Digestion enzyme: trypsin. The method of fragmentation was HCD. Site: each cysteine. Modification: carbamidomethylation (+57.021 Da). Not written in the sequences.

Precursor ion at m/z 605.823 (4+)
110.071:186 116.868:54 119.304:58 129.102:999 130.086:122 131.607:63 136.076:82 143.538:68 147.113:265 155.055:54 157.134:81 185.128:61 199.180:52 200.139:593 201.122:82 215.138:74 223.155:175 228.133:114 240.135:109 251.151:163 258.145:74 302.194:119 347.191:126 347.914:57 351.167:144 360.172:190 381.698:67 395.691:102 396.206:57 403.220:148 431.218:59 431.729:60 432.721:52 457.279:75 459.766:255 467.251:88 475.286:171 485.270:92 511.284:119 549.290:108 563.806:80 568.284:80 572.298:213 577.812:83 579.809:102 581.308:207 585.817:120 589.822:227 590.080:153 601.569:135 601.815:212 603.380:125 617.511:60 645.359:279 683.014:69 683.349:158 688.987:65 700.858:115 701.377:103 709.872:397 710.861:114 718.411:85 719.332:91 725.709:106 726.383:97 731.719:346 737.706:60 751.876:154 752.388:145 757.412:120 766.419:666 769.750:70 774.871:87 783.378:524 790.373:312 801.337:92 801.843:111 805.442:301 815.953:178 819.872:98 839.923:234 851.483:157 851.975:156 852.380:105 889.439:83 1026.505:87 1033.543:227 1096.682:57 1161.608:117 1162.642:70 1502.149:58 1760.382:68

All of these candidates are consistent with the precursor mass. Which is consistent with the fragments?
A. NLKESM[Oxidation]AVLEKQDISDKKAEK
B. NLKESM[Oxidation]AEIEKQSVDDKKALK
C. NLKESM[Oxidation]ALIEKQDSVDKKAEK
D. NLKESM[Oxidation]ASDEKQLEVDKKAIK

Result: A, NLKESM[Oxidation]AVLEKQDISDKKAEK. Matching b and y ions: 28 for A, 11 for B, 18 for C and 11 for D.

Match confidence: firm, 99%
Ions assigned:
- y1-H2O+, 129.102
- y1-NH3+, 130.086
- y1+, 147.113
- a2+, 200.139
- int(IS), 201.122
- b2+, 228.133
- y2-H2O+, 258.145
- y5++, 302.194
- y3+, 347.191
- b6-H2O++, 351.167
- b6++, 360.172
- b7++, 395.691
- y7++, 403.220
- y4-H2O+, 457.279
- y8++, 459.766
- y4+, 475.286
- b4+, 485.270
- y13+++, 511.284
- b15+++, 568.284
- b5+, 572.298
- y10++, 581.308
- precursor-CH4SO++++, 589.822
- precursor-NH3++++, 601.569
- precursor-NH3++++ isotope, 601.815
- y5+, 603.380
- y11++, 645.359
- y6-NH3+, 701.377
- y12++, 709.872
- y6+, 718.411
- b6+, 719.332
- y19+++, 731.719
- b13++, 751.876
- y13-H2O++, 757.412
- y13++, 766.419
- b7+, 790.373
- y7+, 805.442
- y14++, 815.953
- b8+, 889.439
- y9+, 1033.543
- y10+, 1161.608